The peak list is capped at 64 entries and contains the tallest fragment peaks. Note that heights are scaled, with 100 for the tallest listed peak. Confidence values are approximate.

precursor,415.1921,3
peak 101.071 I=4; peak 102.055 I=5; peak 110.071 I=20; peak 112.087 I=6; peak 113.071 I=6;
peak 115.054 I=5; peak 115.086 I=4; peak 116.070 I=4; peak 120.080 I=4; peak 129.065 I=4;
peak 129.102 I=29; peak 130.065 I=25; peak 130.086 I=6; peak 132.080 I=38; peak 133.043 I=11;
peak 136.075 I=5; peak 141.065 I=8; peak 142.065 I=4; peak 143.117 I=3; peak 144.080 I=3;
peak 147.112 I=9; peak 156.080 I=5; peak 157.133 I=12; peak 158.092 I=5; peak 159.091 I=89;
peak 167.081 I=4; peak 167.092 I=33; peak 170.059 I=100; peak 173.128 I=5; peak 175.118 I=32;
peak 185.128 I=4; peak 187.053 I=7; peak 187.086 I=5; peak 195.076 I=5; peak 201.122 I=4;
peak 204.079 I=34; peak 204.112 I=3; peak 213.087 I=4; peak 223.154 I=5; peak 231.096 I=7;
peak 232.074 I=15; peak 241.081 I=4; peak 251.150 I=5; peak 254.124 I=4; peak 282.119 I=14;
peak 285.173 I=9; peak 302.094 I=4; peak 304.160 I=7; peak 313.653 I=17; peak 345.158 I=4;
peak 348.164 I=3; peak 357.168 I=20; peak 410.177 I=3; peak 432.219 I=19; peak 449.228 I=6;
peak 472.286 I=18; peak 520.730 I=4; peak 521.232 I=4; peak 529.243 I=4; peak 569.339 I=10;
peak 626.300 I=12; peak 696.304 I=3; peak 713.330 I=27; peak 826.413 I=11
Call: WC[+57.0215]ALSH[+57.0215]QER, highly likely
Elemental formula: C52H78N18O16S
Theoretical neutral mass: 1242.5564 Da
Mass error: -1.5 ppm
Share of listed intensity explained: 40%
Neutral mass: 1242.554 Da
Order taken from the database: none
Annotation:
mz,ion
175.118,y1+
304.160,y2+
432.219,y3+
626.300,y4+
313.653,y4++
713.330,y5+
357.168,y5++
826.413,y6+
449.228,y7++
529.243,y8++
158.092,y1-NH3+
696.304,y5-NH3+
348.164,y5-H2O++
520.730,y8-NH3++
345.158,int C[+57.0215]AL
410.177,int SH[+57.0215]Q
101.071,imm(Q)
102.055,imm(E)
110.071,imm(H)
112.087,imm(R-NH3)
133.043,imm(C(cam))
159.091,imm(W)
521.232,y8-NH3++ isotope

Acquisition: organism=Rattus norvegicus. Sample conditions: method: nanoLC-MS/MS, data-dependent acquisition, label-free. The proteins were cleaved with trypsin.